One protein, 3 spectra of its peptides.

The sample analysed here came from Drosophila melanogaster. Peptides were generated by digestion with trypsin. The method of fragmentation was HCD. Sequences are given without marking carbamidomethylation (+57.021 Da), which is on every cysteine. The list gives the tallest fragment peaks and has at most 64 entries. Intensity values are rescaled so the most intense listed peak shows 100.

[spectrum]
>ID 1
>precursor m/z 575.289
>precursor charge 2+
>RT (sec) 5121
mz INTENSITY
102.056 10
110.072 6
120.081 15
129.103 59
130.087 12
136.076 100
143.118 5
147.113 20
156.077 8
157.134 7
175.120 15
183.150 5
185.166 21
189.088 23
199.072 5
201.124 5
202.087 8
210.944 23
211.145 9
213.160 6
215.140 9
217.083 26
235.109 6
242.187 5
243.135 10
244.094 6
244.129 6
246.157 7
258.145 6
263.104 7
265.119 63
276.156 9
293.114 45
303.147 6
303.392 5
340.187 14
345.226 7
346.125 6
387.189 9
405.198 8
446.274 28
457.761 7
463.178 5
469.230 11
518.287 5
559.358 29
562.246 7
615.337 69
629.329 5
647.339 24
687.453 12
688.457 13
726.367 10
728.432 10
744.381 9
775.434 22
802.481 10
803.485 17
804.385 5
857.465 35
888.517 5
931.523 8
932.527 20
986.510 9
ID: YELEPLEEK (secure)
Marked peaks:
  102.056 immonium E
  129.103 y1-H2O
  130.087 y1-NH3
  136.076 immonium Y
  147.113 y1
  183.150 internal PL-CO
  211.145 internal PL
  215.140 internal EL-CO
  243.135 internal EL
  258.145 y2-H2O
  265.119 a2
  276.156 y2
  293.114 b2
  340.187 internal LEP
  387.189 y3-H2O
  405.198 y3
  469.230 internal ELEP
  518.287 y4
  615.337 y5
  726.367 y6-H2O
  744.381 y6
  857.465 y7
  986.510 y8

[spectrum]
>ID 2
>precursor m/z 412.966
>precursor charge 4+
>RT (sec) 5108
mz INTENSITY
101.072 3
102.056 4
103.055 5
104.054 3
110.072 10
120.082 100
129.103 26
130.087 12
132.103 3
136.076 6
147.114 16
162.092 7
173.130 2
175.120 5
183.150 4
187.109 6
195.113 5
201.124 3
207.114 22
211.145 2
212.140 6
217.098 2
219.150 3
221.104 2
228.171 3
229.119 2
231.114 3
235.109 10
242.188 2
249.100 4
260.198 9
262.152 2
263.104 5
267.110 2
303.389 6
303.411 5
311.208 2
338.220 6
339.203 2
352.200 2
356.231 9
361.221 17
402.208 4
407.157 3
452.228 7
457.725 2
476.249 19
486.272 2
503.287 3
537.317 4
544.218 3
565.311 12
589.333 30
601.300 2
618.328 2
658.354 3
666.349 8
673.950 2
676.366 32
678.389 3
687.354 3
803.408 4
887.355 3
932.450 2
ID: KVQFDVEHYNELK (secure)
Marked peaks:
  101.072 immonium Q
  102.056 immonium E
  110.072 immonium H
  120.082 immonium F
  129.103 y1-H2O
  130.087 y1-NH3
  136.076 immonium Y
  147.114 y1
  201.124 internal VE-CO
  211.145 b2-NH3
  228.171 b2
  229.119 internal VE
  235.109 internal FD-CO
  242.188 y2-H2O
  249.100 internal EH-H2O
  260.198 y2
  263.104 internal FD
  267.110 internal EH
  338.220 b3-H2O
  339.203 b3-NH3
  356.231 b3
  402.208 y6 2+
  407.157 internal YNE
  457.725 y7-H2O 2+
  486.272 b4-NH3
  503.287 y4
  544.218 internal EHYN
  601.300 b5-NH3
  618.328 b5
  666.349 y5
  803.408 y6
  932.450 y7

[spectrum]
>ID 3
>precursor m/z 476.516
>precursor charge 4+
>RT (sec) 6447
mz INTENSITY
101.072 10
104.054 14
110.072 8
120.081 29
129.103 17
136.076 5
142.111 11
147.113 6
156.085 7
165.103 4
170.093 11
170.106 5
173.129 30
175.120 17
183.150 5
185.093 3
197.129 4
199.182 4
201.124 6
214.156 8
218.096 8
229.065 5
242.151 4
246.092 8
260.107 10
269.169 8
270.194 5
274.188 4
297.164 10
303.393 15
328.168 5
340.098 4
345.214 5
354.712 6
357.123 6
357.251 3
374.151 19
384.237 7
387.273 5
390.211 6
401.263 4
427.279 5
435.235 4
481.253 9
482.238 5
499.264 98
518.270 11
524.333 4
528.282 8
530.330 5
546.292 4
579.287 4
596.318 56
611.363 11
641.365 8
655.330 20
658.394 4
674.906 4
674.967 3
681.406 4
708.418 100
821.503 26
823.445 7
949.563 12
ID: RINDPLNMQLPSHLVR (secure)
Marked peaks:
  101.072 immonium Q
  104.054 immonium M
  110.072 immonium H
  175.120 y1
  185.093 internal PS
  214.156 internal QL-CO
  218.096 internal NM-CO
  242.151 internal QL
  246.092 internal NM
  260.107 internal MQ
  270.194 b2
  274.188 y2
  354.712 y6 2+
  374.151 internal NMQ
  384.237 b3
  387.273 y3
  435.235 internal LPSH
  481.253 b4-H2O
  482.238 b4-NH3
  499.264 b4
  524.333 y4
  579.287 b5-NH3
  596.318 b5
  611.363 y5
  708.418 y6
  821.503 y7
  823.445 b7
  949.563 y8

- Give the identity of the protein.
  Calcium uniporter protein, mitochondrial (MCU, Q8IQ70).

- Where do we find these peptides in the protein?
  YELEPLEEK (211-219), KVQFDVEHYNELK (308-320), RINDPLNMQLPSHLVR (332-347).

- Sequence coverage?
  They account for 38 of the protein's 366 residues (10%).